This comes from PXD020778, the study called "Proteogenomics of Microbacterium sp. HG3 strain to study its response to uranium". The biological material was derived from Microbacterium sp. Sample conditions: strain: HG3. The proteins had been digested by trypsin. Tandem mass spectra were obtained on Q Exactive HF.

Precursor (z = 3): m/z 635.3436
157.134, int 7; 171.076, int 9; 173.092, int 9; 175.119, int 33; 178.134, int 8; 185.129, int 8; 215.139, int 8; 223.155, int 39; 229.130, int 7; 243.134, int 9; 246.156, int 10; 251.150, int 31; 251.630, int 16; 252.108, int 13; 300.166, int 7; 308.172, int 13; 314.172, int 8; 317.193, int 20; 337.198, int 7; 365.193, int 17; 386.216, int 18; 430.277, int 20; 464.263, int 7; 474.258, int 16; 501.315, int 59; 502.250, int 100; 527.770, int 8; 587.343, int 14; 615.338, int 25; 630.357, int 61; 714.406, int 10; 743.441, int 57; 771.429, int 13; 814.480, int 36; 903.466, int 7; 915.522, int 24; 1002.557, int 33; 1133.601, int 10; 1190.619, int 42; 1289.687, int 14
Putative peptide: HIGGHIVGMSTALEAIAAR
ID confidence: near certain
Lower-ranked matches: none close
Modifications: none
Chemical formula: C82H138N26O24S
Error: -0.4 ppm
Share of listed intensity explained: 95%
Bonds covered: 17 of 18
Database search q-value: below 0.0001
Neutral mass: 1903.009 Da
Order not shown by the fragments: H1-I2
Interpreted peaks:
157.134, int 7 internal-AL-CO; 171.076, int 9 ?; 173.092, int 9 internal-TA; 175.119, int 33 y1; 178.134, int 8 ?; 185.129, int 8 internal-AL; 215.139, int 8 internal-LE-CO; 223.155, int 39 a2; 229.130, int 7 y2-NH3; 243.134, int 9 internal-LE; 246.156, int 10 y2; 251.150, int 31 b2; 251.630, int 16 b5²⁺; 252.108, int 13 internal-GGH; 300.166, int 7 y3-NH3; 308.172, int 13 b3; 314.172, int 8 internal-ALE; 317.193, int 20 y3; 337.198, int 7 a4; 365.193, int 17 b4; 386.216, int 18 b8²⁺; 430.277, int 20 y4; 464.263, int 7 ?; 474.258, int 16 a5; 501.315, int 59 y5; 502.250, int 100 b5; 527.770, int 8 ?; 587.343, int 14 a6; 615.338, int 25 b6; 630.357, int 61 y6; 714.406, int 10 b7; 743.441, int 57 y7; 771.429, int 13 b8; 814.480, int 36 y8; 903.466, int 7 ?; 915.522, int 24 y9; 1002.557, int 33 y10; 1133.601, int 10 y11; 1190.619, int 42 y12; 1289.687, int 14 y13